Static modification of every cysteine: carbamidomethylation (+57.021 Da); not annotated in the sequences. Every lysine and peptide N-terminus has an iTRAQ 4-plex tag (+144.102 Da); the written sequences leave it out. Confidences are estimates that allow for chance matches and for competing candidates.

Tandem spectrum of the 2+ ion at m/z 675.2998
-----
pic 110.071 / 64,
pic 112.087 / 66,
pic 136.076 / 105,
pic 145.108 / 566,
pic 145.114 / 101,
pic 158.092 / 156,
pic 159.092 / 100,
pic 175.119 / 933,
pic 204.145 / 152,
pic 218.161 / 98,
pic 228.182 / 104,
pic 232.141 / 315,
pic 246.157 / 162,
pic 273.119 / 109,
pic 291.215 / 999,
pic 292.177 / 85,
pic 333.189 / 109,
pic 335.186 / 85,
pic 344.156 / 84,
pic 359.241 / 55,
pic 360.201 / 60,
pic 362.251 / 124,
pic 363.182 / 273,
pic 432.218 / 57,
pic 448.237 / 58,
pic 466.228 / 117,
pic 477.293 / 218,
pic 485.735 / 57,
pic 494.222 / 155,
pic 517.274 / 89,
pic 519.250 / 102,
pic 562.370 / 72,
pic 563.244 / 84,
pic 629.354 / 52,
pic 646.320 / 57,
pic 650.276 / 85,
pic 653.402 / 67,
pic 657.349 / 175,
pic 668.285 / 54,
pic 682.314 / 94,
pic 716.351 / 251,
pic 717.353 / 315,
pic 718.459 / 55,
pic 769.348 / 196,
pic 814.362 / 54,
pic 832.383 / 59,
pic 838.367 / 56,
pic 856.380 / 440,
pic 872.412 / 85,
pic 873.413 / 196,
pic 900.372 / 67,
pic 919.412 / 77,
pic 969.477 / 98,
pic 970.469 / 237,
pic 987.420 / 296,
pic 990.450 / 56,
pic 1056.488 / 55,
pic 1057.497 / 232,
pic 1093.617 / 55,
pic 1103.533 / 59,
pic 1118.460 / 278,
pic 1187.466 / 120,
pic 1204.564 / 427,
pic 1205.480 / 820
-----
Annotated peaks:
  175.119 y1
  145.108 cleaved tag
  856.380 y8
  232.141 b1
  987.420 y9
  1118.460 y10
  363.182 b2
  769.348 y7
  158.092 y1-NH3
  494.222 b3
  204.145 a1
  466.228 a3
  273.119 y2-NH3
  136.076 Imm-Y
  519.250 y5
  682.314 y6
  335.186 a2
  650.276 b5-H2O
  563.244 b4-H2O
  344.156 y3-NH3
  900.372 b7-H2O
  112.087 Imm-R-NH3
  432.218 y4
  838.367 y8-H2O
  668.285 b5
Call: SMMSSYSAADR
Certainty: 0.99
Mods: only the fixed ones | Elemental formula: C51[13C]3H88N15[15N]O20S2 | Monoisotopic mass: 1348.5873 Da | Precursor error: -1.7 ppm | Share of listed intensity explained: 44% | Source protein: Protein SON (Son, Q9QX47) | Organism: Mus musculus | Precursor neutral mass: 1348.585 Da

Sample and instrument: The sample is from Mus musculus. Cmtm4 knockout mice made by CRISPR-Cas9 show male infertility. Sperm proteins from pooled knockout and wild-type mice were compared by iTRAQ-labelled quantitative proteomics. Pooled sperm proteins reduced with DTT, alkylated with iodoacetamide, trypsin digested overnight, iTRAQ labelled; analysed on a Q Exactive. Digest: trypsin. MS/MS acquired on Q Exactive.